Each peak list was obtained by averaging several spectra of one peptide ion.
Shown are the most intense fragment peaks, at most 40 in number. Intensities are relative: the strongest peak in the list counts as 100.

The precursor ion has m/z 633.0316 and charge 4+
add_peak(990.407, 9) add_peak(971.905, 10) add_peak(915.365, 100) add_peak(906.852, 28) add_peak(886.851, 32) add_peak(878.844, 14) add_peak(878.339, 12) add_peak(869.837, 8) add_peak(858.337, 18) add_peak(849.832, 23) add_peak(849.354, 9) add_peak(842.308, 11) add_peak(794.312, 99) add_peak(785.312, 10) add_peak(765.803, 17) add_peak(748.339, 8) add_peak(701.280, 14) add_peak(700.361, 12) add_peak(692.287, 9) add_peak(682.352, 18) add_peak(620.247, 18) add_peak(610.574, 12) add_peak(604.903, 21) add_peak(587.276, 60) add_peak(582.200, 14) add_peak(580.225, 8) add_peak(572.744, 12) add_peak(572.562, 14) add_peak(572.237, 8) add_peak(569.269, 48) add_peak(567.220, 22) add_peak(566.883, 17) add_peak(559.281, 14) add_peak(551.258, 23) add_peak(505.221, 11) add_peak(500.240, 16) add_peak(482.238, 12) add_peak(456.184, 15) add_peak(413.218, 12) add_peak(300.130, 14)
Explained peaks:
y16++ 915.365
y13++ 794.312
b6+ 587.276
b6-H2O+ 569.269
y15++ 886.851
y16-NH3++ 906.852
y14-NH3++ 849.832
y14++ 858.337
y5+ 620.247
b7-H2O+ 682.352
y12++ 765.803
b5+ 500.240
y14+++ 572.562
y15-NH3++ M+1 878.844
a6+ 559.281
b3+ 300.130
y11++ 701.280
b5-H2O+ 482.238
y16+++ 610.574
b4+ 413.218
b7+ 700.361
y15-NH3++ 878.339
y4+ 505.221
y17++ 971.905
y13-H2O++ 785.312
y14-H2O++ 849.354
y11-H2O++ 692.287
y6+ 748.339
y9++ 572.237
Best match: PAMLSSLGGQGEEEHEEKDNEDK [99%]
Mods: none
Elemental formula: C102H161N29O44S
Theoretical neutral mass: 2528.0973 Da
Backbone bonds with an ion: 14 of 22

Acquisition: Sample: Zea mays. The experiment used CID for fragmentation.